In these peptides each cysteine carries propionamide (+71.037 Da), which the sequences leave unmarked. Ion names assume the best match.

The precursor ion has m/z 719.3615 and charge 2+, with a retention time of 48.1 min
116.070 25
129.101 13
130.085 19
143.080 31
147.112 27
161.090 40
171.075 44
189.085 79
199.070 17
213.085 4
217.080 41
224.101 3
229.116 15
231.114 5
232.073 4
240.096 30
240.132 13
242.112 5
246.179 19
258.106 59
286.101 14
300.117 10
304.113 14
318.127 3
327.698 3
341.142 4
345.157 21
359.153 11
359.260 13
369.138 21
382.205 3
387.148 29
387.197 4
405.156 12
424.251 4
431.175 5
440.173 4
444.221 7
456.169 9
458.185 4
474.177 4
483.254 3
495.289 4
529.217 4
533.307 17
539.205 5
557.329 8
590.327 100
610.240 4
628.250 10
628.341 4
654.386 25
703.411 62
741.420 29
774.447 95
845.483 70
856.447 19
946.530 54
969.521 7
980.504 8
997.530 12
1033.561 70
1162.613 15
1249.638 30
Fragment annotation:
- 147.112: y1 +K
- 246.179: y2 +V
- 359.260: y3 +L
- 533.307: y4 +C
- 590.327: y5 +G
- 703.411: y6 +L
- 774.447: y7 +A
- 845.483: y8 +A
- 946.530: y9 +T
- 1033.561: y10 +S
- 1162.613: y11 +E
- 1249.638: y12 +S
- 189.085: b2 +ST
- 405.156: b4 +SE
- 129.101: y1-H2O
- 130.085: y1-NH3
- 171.075: b2-H2O
- 258.106: b3-H2O
- 387.148: b4-H2O
- 474.177: b5-H2O
- 161.090: a2
- 143.080: int. AA
- 199.070: int. SE-H2O
- 217.080: int. SE
- 232.073: int. GC
- 286.101: int. SES-H2O
- 300.117: int. TSE-H2O
- 304.113: int. SES
- 318.127: int. TSE
- 345.157: int. LGC
- 444.221: int. GCLV
Sequence: STSESTAALGCLVK
Certainty: 90%
Calculated mass: 1436.7181 Da
Mass error: -6.7 ppm
Bond coverage: 12 of 13
Observed mass: 1436.708 Da
Order not fixed by the main ion series: S1-T2

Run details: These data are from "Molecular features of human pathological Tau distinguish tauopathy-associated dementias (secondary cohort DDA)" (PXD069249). Sample organism: Homo sapiens. Sample details: material: brain tissue, Brodmann area 39; extract: sarkosyl-insoluble fraction; clinical group: Pick's disease. Cleaved with trypsin. The fragmentation method was HCD, and the measurements were made on Q Exactive HF.